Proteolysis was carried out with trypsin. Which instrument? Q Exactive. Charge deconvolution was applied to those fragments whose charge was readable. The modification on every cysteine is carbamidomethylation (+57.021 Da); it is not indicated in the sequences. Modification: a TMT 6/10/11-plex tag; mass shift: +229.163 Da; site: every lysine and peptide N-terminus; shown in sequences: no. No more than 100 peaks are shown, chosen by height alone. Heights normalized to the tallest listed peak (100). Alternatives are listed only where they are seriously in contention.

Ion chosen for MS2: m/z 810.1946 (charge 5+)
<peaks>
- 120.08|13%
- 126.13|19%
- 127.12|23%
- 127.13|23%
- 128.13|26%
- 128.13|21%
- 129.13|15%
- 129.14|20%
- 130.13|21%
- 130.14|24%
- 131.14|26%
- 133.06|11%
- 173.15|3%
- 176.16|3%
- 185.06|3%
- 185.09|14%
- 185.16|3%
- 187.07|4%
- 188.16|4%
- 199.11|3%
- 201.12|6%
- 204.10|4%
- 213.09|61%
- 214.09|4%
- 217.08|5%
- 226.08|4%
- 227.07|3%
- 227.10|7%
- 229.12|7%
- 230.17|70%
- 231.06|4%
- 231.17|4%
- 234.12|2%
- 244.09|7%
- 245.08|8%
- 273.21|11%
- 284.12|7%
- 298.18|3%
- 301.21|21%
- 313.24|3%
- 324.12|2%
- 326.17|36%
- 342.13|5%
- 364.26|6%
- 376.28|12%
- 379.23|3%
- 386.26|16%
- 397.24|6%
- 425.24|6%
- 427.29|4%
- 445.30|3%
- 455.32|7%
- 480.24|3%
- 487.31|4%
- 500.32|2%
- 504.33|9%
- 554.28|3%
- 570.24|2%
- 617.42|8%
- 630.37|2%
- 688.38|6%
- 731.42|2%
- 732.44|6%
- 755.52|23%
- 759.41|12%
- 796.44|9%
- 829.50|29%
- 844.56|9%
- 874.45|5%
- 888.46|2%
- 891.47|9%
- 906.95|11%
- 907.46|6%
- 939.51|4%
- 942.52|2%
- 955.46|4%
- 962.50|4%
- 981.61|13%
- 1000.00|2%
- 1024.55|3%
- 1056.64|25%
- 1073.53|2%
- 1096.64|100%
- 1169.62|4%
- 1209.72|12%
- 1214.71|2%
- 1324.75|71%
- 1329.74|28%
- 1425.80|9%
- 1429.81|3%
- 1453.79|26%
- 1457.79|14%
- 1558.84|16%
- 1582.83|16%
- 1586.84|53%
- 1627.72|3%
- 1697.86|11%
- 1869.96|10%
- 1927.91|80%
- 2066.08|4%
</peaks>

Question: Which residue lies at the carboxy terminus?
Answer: That is asparagine (N).

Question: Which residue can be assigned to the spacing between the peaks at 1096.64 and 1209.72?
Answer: The gap equals 113.08 and corresponds to leucine or isoleucine (L/I), which has a residue mass of 113.08.

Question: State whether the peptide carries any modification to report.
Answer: No, none to report.

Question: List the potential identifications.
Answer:
- APKPEDIDEEDDDVPDLVENFDEASKNEAN, probability 99%

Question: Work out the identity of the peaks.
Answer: 1096.64 is b6, 1927.91 is b13, 1324.75 is b8, 230.17 is tag ion, 213.09 is internal-PD, 326.17 is internal-PDL, 128.13 is reporter ion, 131.14 is reporter ion, 1453.79 is b9, 130.14 is reporter ion, 127.13 is reporter ion, 127.12 is reporter ion, 755.52 is b3, 130.13 is reporter ion, 128.13 is reporter ion, 301.21 is b1, 129.14 is reporter ion, 126.13 is reporter ion, 1582.83 is b10, 129.13 is reporter ion, 185.09 is internal-PD-28, 120.08 is imm. F, 981.61 is b5, 1209.72 is b7, 133.06 is y1, 906.95 is b12^2, 273.21 is a1, 1697.86 is b11, 891.47 is y6, 796.44 is internal-PKPED, 1425.80 is a9, 245.08 is internal-ED, 244.09 is internal-EN, 229.12 is internal-DI, 455.32 is internal-PK, 227.10 is internal-PE, 201.12 is internal-DI-28, 425.24 is internal-VPDL, 688.38 is internal-SKNE, 342.13 is internal-PED, 874.45 is y6-17, 217.08 is internal-ED-28, 231.06 is internal-DD, 955.46 is b13-18^2, 231.17 is tag ion+i, 962.50 is y7, 226.08 is internal-EN-18, 204.10 is y2, 427.29 is internal-SK-18, 214.09 is internal-PD+i, 187.07 is y2-17, 554.28 is internal-PDLVE, 445.30 is internal-SK, 227.07 is internal-ED-18, 199.11 is internal-PE-28, 1073.53 is y8-18, 324.12 is internal-PED-18, 570.24 is internal-PEDID, 630.37 is internal-ASKN